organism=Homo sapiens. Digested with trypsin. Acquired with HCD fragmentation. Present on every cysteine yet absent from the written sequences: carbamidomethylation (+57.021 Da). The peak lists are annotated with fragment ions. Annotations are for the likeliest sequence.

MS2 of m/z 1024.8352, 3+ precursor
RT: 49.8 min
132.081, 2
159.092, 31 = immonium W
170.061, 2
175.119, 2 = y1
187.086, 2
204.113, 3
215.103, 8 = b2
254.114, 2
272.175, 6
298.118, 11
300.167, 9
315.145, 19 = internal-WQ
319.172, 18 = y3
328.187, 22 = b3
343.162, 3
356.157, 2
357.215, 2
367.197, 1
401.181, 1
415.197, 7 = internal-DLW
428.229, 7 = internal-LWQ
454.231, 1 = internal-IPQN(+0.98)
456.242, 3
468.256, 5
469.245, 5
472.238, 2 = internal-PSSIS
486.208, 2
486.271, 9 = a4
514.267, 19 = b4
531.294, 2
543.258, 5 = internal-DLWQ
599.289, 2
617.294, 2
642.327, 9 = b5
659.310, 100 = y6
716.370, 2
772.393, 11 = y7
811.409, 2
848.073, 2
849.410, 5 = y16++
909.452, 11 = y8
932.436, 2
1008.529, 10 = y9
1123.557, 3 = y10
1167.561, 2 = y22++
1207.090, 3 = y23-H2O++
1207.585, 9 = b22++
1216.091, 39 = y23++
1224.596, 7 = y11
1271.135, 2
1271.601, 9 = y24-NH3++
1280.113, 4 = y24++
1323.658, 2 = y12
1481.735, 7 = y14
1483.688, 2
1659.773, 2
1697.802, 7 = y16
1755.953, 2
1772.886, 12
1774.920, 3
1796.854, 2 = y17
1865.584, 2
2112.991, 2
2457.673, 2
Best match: VDLWQPSSISYVSEGTVTDVHIPQN(+0.98)GSR, strong
Calculated monoisotopic mass: 3071.4836 Da
Error: +0.1 ppm
Bond coverage: 17 of 27
Protein: Carboxypeptidase A6 (CPA6, Q8N4T0)